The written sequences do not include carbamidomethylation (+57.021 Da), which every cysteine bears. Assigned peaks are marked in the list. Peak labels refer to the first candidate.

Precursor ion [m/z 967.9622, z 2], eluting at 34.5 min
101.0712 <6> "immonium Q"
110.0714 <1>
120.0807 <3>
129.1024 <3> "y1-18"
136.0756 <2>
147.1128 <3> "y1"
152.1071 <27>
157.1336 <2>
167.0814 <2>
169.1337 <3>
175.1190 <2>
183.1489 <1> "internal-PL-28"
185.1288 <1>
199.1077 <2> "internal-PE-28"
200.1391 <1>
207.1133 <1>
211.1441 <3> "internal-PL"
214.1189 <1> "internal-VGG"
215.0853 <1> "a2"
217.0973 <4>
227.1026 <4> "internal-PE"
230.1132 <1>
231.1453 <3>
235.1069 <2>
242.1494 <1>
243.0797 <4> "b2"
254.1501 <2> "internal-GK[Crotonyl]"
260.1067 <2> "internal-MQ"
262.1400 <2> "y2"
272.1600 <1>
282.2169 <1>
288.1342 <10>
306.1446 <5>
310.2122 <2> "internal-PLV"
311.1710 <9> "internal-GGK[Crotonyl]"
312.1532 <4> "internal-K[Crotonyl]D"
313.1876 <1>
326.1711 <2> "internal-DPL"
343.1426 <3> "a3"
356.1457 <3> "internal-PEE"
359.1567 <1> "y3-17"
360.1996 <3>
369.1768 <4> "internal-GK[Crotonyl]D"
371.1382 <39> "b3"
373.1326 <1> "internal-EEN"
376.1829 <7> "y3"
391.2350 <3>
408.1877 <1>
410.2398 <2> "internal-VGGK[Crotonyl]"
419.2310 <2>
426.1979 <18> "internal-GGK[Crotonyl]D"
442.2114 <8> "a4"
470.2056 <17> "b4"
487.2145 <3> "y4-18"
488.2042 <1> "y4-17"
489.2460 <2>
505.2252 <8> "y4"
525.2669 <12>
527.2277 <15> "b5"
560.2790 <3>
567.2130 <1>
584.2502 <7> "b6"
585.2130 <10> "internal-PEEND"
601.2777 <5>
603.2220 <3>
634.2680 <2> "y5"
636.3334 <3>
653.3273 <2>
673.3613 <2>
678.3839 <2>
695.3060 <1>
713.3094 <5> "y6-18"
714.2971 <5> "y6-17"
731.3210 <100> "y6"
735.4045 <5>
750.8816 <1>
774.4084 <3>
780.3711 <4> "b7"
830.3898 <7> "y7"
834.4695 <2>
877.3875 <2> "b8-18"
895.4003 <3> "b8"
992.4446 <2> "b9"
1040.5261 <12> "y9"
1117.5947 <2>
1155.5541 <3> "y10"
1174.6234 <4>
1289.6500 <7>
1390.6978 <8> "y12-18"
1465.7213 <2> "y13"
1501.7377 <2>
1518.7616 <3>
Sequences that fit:
* [Gln->pyro-Glu]-QMQVGGK[Crotonyl]DPLVPEENDK (0.99)
Matched intensity: 70%
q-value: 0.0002
Neutral mass: 1933.910 Da

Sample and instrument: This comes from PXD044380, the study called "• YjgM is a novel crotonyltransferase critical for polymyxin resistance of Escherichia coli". The material is from Escherichia coli. Sample conditions: material: whole-cell protein; genotype: wild type; extract: crotonyl-lysine peptide enrichment. Cleaved with trypsin. For these measurements the instrument was Q Exactive and fragmentation was done by HCD.